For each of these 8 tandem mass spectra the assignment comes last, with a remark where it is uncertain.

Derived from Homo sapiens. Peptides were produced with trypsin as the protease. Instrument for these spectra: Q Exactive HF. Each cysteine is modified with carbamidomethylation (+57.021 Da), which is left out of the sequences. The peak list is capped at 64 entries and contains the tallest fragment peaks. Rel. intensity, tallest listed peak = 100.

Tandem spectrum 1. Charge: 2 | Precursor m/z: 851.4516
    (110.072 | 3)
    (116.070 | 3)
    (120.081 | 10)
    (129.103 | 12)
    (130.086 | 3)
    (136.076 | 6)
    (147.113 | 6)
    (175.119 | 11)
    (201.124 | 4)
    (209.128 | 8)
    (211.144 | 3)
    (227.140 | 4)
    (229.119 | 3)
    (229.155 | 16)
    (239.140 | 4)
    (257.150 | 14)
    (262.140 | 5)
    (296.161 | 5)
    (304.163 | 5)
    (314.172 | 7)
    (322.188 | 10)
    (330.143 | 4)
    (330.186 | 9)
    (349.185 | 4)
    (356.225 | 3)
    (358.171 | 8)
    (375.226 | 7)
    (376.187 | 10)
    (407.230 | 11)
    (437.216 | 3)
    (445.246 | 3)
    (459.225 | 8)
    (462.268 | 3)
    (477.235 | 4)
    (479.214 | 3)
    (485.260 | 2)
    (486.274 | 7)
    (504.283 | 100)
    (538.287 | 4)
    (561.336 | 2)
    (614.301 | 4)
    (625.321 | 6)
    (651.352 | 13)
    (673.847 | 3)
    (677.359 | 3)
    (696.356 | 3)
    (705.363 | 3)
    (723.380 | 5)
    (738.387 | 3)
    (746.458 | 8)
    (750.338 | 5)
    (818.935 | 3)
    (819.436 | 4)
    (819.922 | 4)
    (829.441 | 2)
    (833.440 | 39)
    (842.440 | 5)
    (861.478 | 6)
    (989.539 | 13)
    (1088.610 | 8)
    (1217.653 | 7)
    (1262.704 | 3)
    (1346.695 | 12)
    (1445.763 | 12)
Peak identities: 175.119 = y1 +R; 349.185 = y3 +SS; 462.268 = y4 +I; 561.336 = y5 +V; 746.458 = y7 +GK; 861.478 = y8 +D; 989.539 = y9 +Q; 1088.610 = y10 +V; 1217.653 = y11 +E; 1346.695 = y12 +E; 673.847 = y12 2+; 1445.763 = y13 +V; 723.380 = y13 2+; 257.150 = b2 +[Acetyl]-TI; 485.260 = b4 +VE; 614.301 = b5 +E; 445.246 = y4-NH3; 486.274 = y9-H2O 2+; 239.140 = b2-H2O; 116.070 = a1; 229.155 = a2
Best match: [Acetyl]-TIVEEVQDGKVISSR
Probability correct: 80%

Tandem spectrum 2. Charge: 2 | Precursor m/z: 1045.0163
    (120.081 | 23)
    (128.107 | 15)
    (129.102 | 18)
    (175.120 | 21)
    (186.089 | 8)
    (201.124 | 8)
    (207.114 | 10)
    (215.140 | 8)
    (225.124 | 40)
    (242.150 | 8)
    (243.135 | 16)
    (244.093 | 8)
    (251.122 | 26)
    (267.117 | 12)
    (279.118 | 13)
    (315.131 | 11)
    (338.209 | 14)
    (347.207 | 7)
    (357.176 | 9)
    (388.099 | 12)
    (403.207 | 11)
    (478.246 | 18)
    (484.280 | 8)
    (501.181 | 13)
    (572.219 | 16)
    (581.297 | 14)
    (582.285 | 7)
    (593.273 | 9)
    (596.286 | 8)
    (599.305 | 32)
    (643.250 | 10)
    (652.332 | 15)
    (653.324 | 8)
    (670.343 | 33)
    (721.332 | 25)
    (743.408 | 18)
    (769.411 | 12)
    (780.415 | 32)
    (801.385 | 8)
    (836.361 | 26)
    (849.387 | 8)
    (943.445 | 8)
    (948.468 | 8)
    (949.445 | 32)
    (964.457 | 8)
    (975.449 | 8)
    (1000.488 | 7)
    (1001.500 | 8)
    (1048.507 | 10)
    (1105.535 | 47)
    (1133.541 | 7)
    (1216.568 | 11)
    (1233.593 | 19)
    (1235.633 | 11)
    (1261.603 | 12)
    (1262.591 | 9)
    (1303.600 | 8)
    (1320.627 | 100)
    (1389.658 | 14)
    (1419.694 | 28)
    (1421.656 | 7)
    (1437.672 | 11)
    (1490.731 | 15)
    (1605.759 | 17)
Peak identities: 175.120 = y1 +R; 347.207 = y3 +AT; 478.246 = y4 +M; 593.273 = y5 +D; 721.332 = y6 +Q; 836.361 = y7 +D; 949.445 = y8 +I; 1048.507 = y9 +V; 1105.535 = y10 +G; 1233.593 = y11 +Q; 1320.627 = y12 +S; 1419.694 = y13 +V; 1490.731 = y14 +A; 1605.759 = y15 +D; 243.135 = b2 +[Acetyl]-LS; 484.280 = b4 +LQ; 599.305 = b5 +D; 670.343 = b6 +A; 769.411 = b7 +V; 1216.568 = y11-NH3; 1303.600 = y12-NH3; 225.124 = b2-H2O; 338.209 = b3-H2O; 581.297 = b5-H2O; 582.285 = b5-NH3; 652.332 = b6-H2O; 128.107 = a1; 215.140 = a2; 186.089 = int. QG; 201.124 = int. SL; 242.150 = int. LQ; 244.093 = int. QD; 315.131 = int. QDA; 357.176 = int. LQD
Best match: [Acetyl]-LSLQDAVSQGVIDQDMATR
Probability correct: 45%

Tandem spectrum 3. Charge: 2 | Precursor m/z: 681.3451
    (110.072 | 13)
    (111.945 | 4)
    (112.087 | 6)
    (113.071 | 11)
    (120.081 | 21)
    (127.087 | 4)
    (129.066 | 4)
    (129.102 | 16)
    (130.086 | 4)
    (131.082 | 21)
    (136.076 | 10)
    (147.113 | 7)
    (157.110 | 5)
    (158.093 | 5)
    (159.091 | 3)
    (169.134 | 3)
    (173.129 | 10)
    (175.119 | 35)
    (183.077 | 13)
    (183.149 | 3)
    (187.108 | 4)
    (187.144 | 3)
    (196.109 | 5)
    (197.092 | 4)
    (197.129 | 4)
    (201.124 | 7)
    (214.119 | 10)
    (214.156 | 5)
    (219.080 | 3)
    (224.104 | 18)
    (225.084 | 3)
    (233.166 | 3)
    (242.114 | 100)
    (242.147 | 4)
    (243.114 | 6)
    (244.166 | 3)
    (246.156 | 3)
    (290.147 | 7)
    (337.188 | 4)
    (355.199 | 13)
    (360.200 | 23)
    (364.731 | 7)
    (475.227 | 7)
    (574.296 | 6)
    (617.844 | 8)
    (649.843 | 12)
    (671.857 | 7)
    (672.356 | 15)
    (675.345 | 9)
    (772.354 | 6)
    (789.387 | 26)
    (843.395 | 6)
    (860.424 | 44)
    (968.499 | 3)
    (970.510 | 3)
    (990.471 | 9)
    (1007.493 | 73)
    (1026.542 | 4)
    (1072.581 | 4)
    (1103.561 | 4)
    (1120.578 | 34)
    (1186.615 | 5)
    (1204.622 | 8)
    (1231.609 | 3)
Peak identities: 175.119 = y1 +R; 246.156 = y2 +A; 360.200 = y3 +N; 475.227 = y4 +D; 574.296 = y5 +V; 675.345 = y6 +T; 789.387 = y7 +N; 860.424 = y8 +A; 1007.493 = y9 +F; 1120.578 = y10 +I; 242.114 = b2 +[Acetyl]-AQ; 355.199 = b3 +I; 157.110 = y1-H2O; 158.093 = y1-NH3; 772.354 = y7-NH3; 843.395 = y8-NH3; 990.471 = y9-NH3; 1103.561 = y10-NH3; 1231.609 = y11-NH3; 224.104 = b2-H2O; 225.084 = b2-NH3; 337.188 = b3-H2O; 214.119 = a2; 173.129 = int. TV-CO; 201.124 = int. TV; 112.087 = Imm-R-NH3; 120.081 = Imm-F
Best match: [Acetyl]-AQIFANTVDNAR
Probability correct: 80%

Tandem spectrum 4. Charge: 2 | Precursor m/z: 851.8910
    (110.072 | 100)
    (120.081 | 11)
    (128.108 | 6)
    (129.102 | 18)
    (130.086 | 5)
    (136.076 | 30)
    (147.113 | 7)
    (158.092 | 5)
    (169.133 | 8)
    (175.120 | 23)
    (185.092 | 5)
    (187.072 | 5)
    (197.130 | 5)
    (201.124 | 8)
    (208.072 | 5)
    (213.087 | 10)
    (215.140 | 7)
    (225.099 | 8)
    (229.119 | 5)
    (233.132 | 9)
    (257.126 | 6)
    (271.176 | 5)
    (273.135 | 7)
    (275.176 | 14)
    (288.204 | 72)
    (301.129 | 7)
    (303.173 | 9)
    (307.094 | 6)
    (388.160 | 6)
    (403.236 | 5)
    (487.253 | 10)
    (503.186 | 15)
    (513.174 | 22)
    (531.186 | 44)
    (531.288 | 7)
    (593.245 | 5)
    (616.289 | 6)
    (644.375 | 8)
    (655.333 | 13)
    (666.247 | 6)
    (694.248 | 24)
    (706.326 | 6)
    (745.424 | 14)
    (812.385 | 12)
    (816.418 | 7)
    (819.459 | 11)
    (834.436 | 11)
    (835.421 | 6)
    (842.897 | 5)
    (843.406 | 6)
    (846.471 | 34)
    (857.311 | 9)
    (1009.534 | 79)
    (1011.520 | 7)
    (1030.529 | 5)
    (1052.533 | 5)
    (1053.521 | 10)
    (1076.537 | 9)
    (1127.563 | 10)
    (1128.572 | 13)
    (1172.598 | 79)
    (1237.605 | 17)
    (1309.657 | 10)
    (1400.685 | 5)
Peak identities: 175.120 = y1 +R; 288.204 = y2 +L; 403.236 = y3 +D; 531.288 = y4 +Q; 644.375 = y5 +I; 745.424 = y6 +T; 846.471 = y7 +T; 1009.534 = y8 +Y; 1172.598 = y9 +Y; 1309.657 = y10 +H; 655.333 = y10 2+; 307.094 = b2 +[Formyl]-DY; 531.186 = b4 +SH; 694.248 = b5 +Y; 857.311 = b6 +Y; 158.092 = y1-NH3; 271.176 = y2-NH3; 513.174 = b4-H2O; 197.130 = int. TI-H2O; 201.124 = int. DL-CO; 215.140 = int. TI; 225.099 = int. SH; 229.119 = int. DL; 273.135 = int. HY-CO; 301.129 = int. HY; 388.160 = int. YSH; 110.072 = Imm-H; 136.076 = Imm-Y
Best match: [Formyl]-DYSHYYTTIQDLR
Probability correct: 85%
Calculated monoisotopic mass: 1701.7635 Da | Protein: Keratin, type I cytoskeletal 19 (KRT19, P08727) | Protein positions: 126-138 | Protein's organism: Homo sapiens

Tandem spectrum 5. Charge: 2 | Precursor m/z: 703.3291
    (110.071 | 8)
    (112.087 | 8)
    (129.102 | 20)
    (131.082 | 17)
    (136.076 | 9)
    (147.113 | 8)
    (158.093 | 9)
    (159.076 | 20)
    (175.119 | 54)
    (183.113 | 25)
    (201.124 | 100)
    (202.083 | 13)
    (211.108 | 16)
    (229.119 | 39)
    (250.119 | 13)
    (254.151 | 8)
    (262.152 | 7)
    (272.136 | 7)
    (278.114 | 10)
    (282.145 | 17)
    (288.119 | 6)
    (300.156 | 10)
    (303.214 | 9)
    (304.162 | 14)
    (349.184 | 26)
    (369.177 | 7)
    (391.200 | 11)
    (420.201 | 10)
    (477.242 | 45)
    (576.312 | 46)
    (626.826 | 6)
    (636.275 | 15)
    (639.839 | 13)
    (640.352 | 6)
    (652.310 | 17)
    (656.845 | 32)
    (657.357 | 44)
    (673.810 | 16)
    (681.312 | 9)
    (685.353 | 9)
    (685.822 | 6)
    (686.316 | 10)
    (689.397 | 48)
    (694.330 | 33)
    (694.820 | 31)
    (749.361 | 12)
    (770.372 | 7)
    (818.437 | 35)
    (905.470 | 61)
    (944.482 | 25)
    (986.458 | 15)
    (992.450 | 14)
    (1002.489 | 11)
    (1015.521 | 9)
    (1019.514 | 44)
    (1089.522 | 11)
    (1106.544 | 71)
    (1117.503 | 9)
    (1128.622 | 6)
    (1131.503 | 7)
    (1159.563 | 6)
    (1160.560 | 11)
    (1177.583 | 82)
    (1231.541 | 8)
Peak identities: 175.119 = y1 +R; 420.201 = y3 +MN; 636.275 = y5 +SE; 749.361 = y6 +I; 992.450 = y8 +NE; 770.372 = b6; 986.458 = b8 +SE; 1117.503 = b9 +M; 1231.541 = b10 +N; 158.093 = y1-NH3; 272.136 = y2-NH3; 1131.503 = y9-NH3; 694.330 = prec-H2O 2+; 694.820 = prec-NH3 2+; 112.087 = Imm-R-NH3
Best match: [Acetyl]-NTRNEISEMNR
Probability correct: 30%

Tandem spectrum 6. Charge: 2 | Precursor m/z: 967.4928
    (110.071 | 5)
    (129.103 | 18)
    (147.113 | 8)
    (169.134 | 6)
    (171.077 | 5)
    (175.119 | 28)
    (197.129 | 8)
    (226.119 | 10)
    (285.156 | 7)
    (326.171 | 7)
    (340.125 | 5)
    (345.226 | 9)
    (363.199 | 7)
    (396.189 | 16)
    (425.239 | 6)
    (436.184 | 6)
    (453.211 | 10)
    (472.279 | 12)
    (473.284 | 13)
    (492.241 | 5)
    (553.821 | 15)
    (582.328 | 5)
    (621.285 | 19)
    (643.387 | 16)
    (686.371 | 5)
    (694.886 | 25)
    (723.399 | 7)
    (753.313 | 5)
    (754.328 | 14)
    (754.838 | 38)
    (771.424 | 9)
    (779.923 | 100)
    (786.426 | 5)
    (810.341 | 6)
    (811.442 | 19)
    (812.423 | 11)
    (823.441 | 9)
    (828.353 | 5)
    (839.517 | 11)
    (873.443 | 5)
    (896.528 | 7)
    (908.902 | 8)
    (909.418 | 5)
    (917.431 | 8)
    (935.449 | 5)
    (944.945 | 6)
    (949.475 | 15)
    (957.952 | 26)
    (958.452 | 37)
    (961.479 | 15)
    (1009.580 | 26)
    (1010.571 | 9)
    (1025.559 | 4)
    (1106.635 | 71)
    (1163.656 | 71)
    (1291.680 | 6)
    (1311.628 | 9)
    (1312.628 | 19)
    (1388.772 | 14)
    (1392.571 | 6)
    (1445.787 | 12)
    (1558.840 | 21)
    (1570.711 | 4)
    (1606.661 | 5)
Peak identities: 175.119 = y1 +R; 345.226 = y3 +GL; 473.284 = y4 +Q; 643.387 = y6 +GL; 839.517 = y8 +PV; 896.528 = y9 +G; 1009.580 = y10 +P[Oxidation]; 1106.635 = y11 +P; 553.821 = y11 2+; 1163.656 = y12 +G; 582.328 = y12 2+; 1388.772 = y14 +PQ; 694.886 = y14 2+; 1445.787 = y15 +G; 723.399 = y15 2+; 1558.840 = y16 +P[Oxidation]; 779.923 = y16 2+; 823.441 = y17 2+ +S; 828.353 = b10; 686.371 = y14-NH3 2+; 753.313 = b9-H2O; 810.341 = b10-H2O; 169.134 = int. PV-CO; 171.077 = int. P[Oxidation]G; 197.129 = int. PV; 226.119 = int. PQ; 396.189 = int. P[Oxidation]GPQ; 453.211 = int. P[Oxidation]GPQG
Best match: GSSGSP[Oxidation]GPQGPP[Oxidation]GPVGLQGLR
Probability correct: 90%
Calculated monoisotopic mass: 1932.9654 Da | Protein: Collagen alpha-1(XVII) chain (COL17A1, Q9UMD9) | Protein positions: 668-688 | Protein's organism: Homo sapiens

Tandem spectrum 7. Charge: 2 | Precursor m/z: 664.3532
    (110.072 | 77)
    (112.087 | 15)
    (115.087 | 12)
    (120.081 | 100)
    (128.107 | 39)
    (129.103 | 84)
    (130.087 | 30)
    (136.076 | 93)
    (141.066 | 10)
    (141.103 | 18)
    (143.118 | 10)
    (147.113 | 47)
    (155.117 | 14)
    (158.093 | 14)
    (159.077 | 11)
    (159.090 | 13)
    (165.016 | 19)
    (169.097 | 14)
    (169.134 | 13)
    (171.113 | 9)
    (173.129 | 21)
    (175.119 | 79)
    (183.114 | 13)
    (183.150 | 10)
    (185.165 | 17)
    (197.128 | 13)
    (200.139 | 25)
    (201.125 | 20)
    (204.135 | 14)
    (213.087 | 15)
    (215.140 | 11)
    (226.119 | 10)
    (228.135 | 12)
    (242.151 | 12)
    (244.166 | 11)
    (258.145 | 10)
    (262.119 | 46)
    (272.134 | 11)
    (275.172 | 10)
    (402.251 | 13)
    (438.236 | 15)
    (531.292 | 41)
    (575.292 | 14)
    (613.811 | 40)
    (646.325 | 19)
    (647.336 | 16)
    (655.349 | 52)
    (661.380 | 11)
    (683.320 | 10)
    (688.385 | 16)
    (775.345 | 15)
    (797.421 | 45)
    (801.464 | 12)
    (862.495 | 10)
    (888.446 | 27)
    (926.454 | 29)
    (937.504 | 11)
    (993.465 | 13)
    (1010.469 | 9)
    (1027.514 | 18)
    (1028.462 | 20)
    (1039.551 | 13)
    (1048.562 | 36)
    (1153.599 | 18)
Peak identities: 175.119 = y1 +R; 402.251 = y3 +LN; 531.292 = y4 +E; 646.325 = y5 +D; 775.345 = y6 +E; 888.446 = y7 +L; 797.421 = b6; 926.454 = b7 +E; 1039.551 = b8 +L; 1153.599 = b9 +N; 158.093 = y1-NH3; 272.134 = y2-NH3; 1027.514 = y8-NH3; 128.107 = a1; 655.349 = prec-H2O 2+; 112.087 = Imm-R-NH3
Best match: [Acetyl]-LQRLEDELNR
Probability correct: 25%

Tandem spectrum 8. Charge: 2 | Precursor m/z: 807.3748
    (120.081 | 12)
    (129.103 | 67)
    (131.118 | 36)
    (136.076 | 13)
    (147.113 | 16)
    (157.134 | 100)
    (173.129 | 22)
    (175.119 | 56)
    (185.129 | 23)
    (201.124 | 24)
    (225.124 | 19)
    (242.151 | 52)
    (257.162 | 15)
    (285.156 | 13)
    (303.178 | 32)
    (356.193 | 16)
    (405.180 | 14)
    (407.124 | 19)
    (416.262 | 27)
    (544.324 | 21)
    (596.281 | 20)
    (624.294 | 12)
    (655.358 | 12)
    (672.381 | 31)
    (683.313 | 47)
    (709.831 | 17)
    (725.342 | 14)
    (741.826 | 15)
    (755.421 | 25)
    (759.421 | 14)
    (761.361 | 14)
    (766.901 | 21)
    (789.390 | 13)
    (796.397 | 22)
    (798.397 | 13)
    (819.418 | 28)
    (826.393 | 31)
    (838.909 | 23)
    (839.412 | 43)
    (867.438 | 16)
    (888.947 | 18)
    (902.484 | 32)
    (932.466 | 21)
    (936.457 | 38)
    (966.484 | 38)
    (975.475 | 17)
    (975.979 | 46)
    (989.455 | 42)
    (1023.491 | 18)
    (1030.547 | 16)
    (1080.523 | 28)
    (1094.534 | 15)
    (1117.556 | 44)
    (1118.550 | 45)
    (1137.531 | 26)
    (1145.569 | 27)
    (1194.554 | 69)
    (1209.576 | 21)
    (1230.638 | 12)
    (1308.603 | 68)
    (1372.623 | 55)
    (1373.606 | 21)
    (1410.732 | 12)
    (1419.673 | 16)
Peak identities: 175.119 = y1 +R; 303.178 = y2 +Q; 416.262 = y3 +L; 544.324 = y4 +Q; 672.381 = y5 +Q; 819.418 = y6 +M[Oxidation]; 966.484 = y7 +F; 1094.534 = y8 +Q; 1209.576 = y9 +D; 242.151 = b2 +IQ; 405.180 = b3 +M[Dioxidation]; 655.358 = y5-NH3; 755.421 = y6-CH4SO; 902.484 = y7-CH4SO; 1030.547 = y8-CH4SO; 1145.569 = y9-CH4SO; 596.281 = y9-H2O 2+; 1308.603 = y10-CH4SO; 741.826 = y11-H2O 2+; 225.124 = b2-NH3; 407.124 = int. QM[Dioxidation]D; 120.081 = Imm-F
Best match: IQM[Dioxidation]DQFM[Oxidation]QQLQR
Probability correct: 90%
Calculated monoisotopic mass: 1612.7338 Da | Protein: Laminin subunit gamma-2 (LAMC2, Q13753) | Protein positions: 618-629 | Protein's organism: Homo sapiens